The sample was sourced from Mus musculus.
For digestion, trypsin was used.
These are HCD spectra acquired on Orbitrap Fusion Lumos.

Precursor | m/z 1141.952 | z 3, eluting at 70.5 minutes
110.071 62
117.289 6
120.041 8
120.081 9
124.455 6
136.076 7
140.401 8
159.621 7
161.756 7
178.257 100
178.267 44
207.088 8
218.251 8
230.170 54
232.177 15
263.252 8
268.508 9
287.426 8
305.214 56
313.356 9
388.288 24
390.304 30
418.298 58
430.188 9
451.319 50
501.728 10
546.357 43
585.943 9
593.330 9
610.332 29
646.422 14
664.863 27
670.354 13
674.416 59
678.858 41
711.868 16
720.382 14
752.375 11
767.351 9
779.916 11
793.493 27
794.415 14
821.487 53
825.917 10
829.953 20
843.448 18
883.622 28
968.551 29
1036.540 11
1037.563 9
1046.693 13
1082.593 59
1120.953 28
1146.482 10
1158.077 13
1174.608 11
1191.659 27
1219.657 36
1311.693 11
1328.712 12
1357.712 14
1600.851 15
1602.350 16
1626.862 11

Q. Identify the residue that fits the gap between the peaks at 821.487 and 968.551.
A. The two peaks differ by 147.064; this matches phenylalanine (F), residue mass 147.068.

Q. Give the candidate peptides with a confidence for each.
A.
1. (tmtpro)-LQQFFNHHM(ox)FVLEQEEYK(tmtpro)K(tmtpro) | very strong

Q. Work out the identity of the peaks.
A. imm H at 110.071 | imm F at 120.081 | imm Y at 136.076 | cleaved tag at 305.214 | a1 at 390.304 | b1 at 418.298 | y1 at 451.319 | b2 at 546.357 | b7²⁺ at 610.332 | a3 at 646.422 | b8-NH3²⁺ at 670.354 | b3 at 674.416 | b8²⁺ at 678.858 | b9²⁺ at 752.375 | a4 at 793.493 | b4 at 821.487 | b10²⁺ at 825.917 | y2 at 883.622 | b5 at 968.551 | y3 at 1046.693 | b6 at 1082.593 | a7 at 1191.659 | b7 at 1219.657

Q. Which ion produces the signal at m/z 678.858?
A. The signal at m/z 678.858 corresponds to b8²⁺, namely the first 8 residues (LQQFFNHH), charge 2+.

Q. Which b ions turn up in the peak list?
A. b1, b2, b3, b4, b5, b6, b7, b8, b9 and b10.

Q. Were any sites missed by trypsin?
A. Yes; the enzyme missed 1, after K18.

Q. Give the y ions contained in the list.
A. y1, y2 and y3.